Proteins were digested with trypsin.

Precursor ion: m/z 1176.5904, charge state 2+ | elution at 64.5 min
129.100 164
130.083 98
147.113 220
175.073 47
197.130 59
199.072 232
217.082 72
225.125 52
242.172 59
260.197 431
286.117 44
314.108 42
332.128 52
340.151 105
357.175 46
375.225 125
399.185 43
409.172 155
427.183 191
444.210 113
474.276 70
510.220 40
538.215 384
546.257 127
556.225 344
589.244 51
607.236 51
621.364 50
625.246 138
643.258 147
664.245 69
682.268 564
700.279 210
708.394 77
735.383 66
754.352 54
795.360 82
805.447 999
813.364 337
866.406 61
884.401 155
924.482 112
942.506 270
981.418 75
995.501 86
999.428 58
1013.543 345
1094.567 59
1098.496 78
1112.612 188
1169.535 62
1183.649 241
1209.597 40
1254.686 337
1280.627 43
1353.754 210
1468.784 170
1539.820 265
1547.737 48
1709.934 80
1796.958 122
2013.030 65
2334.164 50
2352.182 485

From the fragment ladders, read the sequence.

With a charge of 2+, the precursor at m/z 1176.5904 amounts to 2351.166 Da as a neutral molecule.

y series read C-terminus first; origin at water plus a proton (19.018):
y1 147.113: +128.095 = K
y2 260.197: +113.084 = L/I
y3 375.225: +115.028 = D
y5 621.364: +246.139 = possibly F + V (order not shown)
y6 708.394: +87.030 = S
y7 805.447: +97.053 = P
y8 942.506: +137.059 = H
y9 1013.543: +71.037 = A
y10 1112.612: +99.069 = V
y11 1183.649: +71.037 = A
y12 1254.686: +71.037 = A
y13 1353.754: +99.068 = V
y14 1468.784: +115.030 = D
y15 1539.820: +71.036 = A
y17 1709.934: +170.114 = possibly A + V, or G + L/I (order not shown)
y18 1796.958: +87.024 = S
y20 2013.030: +216.072 = possibly D + T, or E + S (order not shown)
Taking the last y ion from MH+ leaves 339.14 = a gap that this step does not resolve

b series from the N-terminal end, starting value H+ (1.007):
b? 225.125: +224.118 = a gap that this step does not resolve
b? 340.151: +115.026 = D
b? 427.183: +87.032 = S
b? 556.225: +129.042 = E
b? 643.258: +87.033 = S
b? 700.279: +57.021 = G
b? 813.364: +113.085 = L/I
b? 884.401: +71.037 = A
b? 999.428: +115.027 = D
b? 1098.496: +99.068 = V
b? 1169.535: +71.039 = A
b? 1547.737: +378.202 = a gap that this step does not resolve

Result: <224.118>DSESGLADVAAVAHPS<246.139>DLK, incomplete where a mass is shown. L stands for leucine or isoleucine, which have the same mass.

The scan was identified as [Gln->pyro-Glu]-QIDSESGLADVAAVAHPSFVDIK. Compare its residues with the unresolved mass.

224.118: [Gln->pyro-Glu]-QI, 224.116 by calculation
246.139: FV, 246.137 by calculation
Total: 2351.165 Da calculated, 2351.166 Da from the precursor.

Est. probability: 0.99
Identified fragments: 805.447 y7 | 682.268 b7-H2O | 2352.182 precursor | 260.197 y2 | 538.215 b5-H2O | 1013.543 y9 | 556.225 b5 | 813.364 b8 | 1254.686 y12 | 942.506 y8 | 1539.820 y15 | 1183.649 y11 | 199.072 internal SE-H2O | 147.113 y1 | 1353.754 y13 | 700.279 b7 | 427.183 b4 | 1112.612 y10 | 1468.784 y14 | 884.401 b9 | 409.172 b4-H2O | 643.258 b6 | 625.246 b6-H2O | 546.257 internal PSFVD | 375.225 y3 | 1796.958 y18 | 340.151 b3 | 795.360 b8-H2O | 1709.934 y17 | 1098.496 b11 | 708.394 y6 | 981.418 b10-H2O | 217.082 internal SE | 2013.030 y20 | 1169.535 b12 | 866.406 b18++ | 197.130 a2 | 999.428 b10 | 225.125 b2 | 621.364 y5 | 1547.737 b16 | 357.175 internal GLAD | 399.185 a4